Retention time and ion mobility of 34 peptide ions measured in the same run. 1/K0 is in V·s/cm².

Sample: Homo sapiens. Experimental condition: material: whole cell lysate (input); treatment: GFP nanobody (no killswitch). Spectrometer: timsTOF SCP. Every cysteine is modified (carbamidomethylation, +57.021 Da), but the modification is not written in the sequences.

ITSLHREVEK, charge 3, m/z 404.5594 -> 1/K0 0.705, RT 11.6 min
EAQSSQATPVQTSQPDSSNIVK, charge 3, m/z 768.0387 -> 1/K0 0.926, RT 22.1 min
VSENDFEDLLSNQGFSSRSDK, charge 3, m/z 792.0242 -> 1/K0 0.945, RT 42.5 min
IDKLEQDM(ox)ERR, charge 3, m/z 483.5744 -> 1/K0 0.751, RT 16.3 min
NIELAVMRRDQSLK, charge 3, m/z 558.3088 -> 1/K0 0.818, RT 28.7 min
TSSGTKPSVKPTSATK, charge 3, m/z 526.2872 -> 1/K0 0.877, RT 10.9 min
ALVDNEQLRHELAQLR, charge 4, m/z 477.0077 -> 1/K0 0.794, RT 38.8 min
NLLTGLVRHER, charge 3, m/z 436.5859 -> 1/K0 0.738, RT 29.9 min
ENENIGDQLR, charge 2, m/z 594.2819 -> 1/K0 0.897, RT 19.5 min
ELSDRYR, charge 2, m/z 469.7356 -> 1/K0 0.809, RT 18.8 min
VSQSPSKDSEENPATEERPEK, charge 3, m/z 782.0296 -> 1/K0 0.983, RT 12.1 min
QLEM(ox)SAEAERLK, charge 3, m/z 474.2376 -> 1/K0 0.798, RT 24.8 min
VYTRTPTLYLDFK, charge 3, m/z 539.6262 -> 1/K0 0.772, RT 39.9 min
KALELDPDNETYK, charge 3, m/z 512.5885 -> 1/K0 0.783, RT 23.6 min
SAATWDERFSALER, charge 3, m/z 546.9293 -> 1/K0 0.811, RT 34.7 min
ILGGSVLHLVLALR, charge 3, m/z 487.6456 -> 1/K0 0.789, RT 58.1 min
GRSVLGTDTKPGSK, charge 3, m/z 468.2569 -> 1/K0 0.796, RT 12.2 min
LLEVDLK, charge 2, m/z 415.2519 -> 1/K0 0.782, RT 32.9 min
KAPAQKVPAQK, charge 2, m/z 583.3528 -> 1/K0 0.889, RT 10.6 min
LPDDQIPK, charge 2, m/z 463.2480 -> 1/K0 0.803, RT 20.7 min
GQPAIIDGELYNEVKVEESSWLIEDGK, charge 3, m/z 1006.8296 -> 1/K0 1.066, RT 53.6 min
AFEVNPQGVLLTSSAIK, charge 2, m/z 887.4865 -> 1/K0 1.138, RT 46.8 min
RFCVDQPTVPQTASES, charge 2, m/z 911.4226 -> 1/K0 1.108, RT 28.2 min
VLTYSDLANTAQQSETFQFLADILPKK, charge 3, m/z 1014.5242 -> 1/K0 1.233, RT 61.8 min
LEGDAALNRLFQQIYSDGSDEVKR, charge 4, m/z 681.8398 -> 1/K0 0.933, RT 51.7 min
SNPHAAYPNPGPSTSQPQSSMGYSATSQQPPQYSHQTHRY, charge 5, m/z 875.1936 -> 1/K0 1.042, RT 23.6 min
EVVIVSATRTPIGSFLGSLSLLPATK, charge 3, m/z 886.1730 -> 1/K0 1.199, RT 62.4 min
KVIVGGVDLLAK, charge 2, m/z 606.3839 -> 1/K0 0.963, RT 35.7 min
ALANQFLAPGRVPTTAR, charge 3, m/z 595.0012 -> 1/K0 0.865, RT 34.4 min
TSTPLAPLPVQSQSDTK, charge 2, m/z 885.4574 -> 1/K0 1.115, RT 33.1 min
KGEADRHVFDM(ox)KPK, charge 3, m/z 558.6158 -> 1/K0 0.795, RT 14.6 min
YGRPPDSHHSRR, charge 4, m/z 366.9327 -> 1/K0 0.727, RT 10.0 min
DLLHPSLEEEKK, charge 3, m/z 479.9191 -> 1/K0 0.773, RT 26.0 min
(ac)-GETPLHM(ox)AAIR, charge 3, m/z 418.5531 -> 1/K0 0.740, RT 36.2 min